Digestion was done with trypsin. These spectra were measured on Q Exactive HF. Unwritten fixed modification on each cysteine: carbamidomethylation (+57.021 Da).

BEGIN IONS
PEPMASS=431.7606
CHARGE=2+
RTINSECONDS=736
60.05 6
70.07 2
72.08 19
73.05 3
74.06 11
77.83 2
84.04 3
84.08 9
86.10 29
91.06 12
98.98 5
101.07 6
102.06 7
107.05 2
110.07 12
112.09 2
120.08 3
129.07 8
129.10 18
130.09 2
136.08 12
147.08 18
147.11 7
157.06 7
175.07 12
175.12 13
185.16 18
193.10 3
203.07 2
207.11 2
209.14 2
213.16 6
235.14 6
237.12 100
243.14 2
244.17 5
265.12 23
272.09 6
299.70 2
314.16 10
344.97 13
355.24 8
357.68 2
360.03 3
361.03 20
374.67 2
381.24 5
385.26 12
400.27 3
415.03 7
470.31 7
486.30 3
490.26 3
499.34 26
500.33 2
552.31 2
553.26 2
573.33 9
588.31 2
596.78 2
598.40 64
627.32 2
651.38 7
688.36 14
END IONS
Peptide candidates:
* TYVVRPK (almost certain)
Formula: C40H67N11O10; Calculated mass: 861.5072 Da; Mass error: -0.7 ppm; Backbone bonds with an ion: 6 of 6; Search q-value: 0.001; Order taken from the database: none
Fragment annotation:
237.12	a2
598.40	y5
499.34	y4
265.12	b2
72.08	V immonium
129.10	y1-H2O
136.08	Y immonium
74.06	a1
84.08	K-NH3 immonium
355.24	int(VVR)
147.11	y1
244.17	y2
381.24	y6(2+)
400.27	y3
70.07	P immonium
112.09	R-NH3 immonium
299.70	y5(2+)
130.09	y1-NH3